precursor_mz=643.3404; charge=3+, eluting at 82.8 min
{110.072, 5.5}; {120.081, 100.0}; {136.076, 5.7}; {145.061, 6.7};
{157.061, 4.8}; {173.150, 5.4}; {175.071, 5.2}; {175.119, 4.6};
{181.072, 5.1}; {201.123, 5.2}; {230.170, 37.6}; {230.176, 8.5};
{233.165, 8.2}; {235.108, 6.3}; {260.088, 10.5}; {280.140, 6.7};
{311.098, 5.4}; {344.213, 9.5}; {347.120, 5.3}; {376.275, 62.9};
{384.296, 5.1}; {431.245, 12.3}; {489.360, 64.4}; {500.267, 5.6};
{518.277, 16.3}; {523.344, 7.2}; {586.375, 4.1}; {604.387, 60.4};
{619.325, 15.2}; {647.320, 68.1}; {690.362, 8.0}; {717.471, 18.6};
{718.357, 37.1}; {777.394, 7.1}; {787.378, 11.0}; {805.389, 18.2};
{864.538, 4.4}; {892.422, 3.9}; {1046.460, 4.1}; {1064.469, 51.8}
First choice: [TMT6plex]-NSSEASSGDFLDLK[TMT6plex] (prob. 0.99)
PTMs: a TMT 6/10/11-plex tag on the N-terminus and a TMT 6/10/11-plex tag on K14
Chemical formula: C77[13C]8H136N18[15N]2O30
Bonds covered: 12 of 13
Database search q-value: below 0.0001
Taxon: Homo sapiens
Residues the ladder does not order: G8-D9
Assigned peaks:
m/z 376.28: y(1) +K[TMT6plex]
m/z 489.36: y(2) +L
m/z 604.39: y(3) +D
m/z 717.47: y(4) +L
m/z 864.54: y(5) +F
m/z 344.21: b(1) +[TMT6plex]-N
m/z 431.25: b(2) +S
m/z 518.28: b(3) +S
m/z 647.32: b(4) +E
m/z 718.36: b(5) +A
m/z 805.39: b(6) +S
m/z 892.42: b(7) +S
m/z 1064.47: b(9) +GD
m/z 586.38: y(3)-H2O
m/z 500.27: b(3)-H2O
m/z 787.38: b(6)-H2O
m/z 1046.46: b(9)-H2O
m/z 619.33: a(4)
m/z 690.36: a(5)
m/z 777.39: a(6)
m/z 145.06: internal SG
m/z 157.06: internal SS-H2O
m/z 175.07: internal SS
m/z 260.09: internal SGD
m/z 347.12: internal SSGD
m/z 120.08: imm F
m/z 230.17: whole tag

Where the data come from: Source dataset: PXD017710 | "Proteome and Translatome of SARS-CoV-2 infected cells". Sample: Homo sapiens. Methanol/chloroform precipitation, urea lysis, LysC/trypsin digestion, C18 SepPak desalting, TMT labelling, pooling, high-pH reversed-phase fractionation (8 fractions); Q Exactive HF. Sample details: run type: fraction series; material: cells; fraction: 3. Protease for the digest: trypsin. Setup: Q Exactive HF, HCD.